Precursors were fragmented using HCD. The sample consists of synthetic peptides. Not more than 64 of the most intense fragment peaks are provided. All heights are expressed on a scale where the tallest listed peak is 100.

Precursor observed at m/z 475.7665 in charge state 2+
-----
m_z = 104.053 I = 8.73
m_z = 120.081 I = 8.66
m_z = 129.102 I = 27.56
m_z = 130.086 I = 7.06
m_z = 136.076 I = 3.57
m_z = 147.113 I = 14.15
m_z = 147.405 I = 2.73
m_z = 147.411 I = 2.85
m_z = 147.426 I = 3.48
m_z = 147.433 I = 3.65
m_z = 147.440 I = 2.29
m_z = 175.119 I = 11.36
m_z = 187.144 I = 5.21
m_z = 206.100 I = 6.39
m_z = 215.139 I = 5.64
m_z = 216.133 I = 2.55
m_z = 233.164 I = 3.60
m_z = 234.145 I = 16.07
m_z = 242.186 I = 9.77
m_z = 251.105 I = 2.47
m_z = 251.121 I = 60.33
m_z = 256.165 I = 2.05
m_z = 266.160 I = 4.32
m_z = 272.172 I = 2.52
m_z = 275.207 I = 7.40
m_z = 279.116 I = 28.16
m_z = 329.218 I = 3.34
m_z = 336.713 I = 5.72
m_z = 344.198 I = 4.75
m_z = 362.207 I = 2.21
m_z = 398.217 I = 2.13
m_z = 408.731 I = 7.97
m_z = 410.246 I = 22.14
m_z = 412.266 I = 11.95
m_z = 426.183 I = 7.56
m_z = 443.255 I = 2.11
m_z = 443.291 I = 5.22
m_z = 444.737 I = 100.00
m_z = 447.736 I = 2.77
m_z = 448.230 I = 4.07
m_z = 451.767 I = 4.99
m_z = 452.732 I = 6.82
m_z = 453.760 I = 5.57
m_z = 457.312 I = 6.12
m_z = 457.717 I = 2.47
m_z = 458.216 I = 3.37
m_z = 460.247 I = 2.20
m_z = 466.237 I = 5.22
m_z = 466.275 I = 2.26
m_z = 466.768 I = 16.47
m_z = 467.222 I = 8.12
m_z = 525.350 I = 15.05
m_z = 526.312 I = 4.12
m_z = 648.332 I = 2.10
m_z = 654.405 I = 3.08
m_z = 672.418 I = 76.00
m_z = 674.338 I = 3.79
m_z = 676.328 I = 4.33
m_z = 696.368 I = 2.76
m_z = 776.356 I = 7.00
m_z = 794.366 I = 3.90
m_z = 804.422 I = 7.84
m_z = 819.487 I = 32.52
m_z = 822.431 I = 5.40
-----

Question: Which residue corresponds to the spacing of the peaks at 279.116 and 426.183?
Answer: Between the peaks lies a gap of 147.067, matching phenylalanine (F), for which the residue mass is 147.068.

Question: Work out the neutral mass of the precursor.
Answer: Take the m/z, subtract 1.00728, multiply what remains by 2, and you get 949.518 Da.

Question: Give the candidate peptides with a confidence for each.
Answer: MFFIHKK
Estimated confidence: secure, 99%
Alternative assignments: -

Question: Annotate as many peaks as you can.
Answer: 104.053 M immonium, 120.081 F immonium, 129.102 y1-18, 130.086 y1-17, 147.113 y1, 251.121 a2, 266.160 HK internal, 275.207 y2, 279.116 b2, 336.713 y5^2, 398.217 FIH internal, 410.246 y6^2, 412.266 y3, 426.183 b3, 525.350 y4, 526.312 FIHK internal, 648.332 a5, 672.418 y5, 676.328 b5, 804.422 b6, 819.487 y6

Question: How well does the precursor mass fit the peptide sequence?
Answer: Referenced to the computed m/z of 475.7677, the error is -2.5 ppm.

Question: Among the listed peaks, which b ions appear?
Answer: b2, b3, b5 and b6.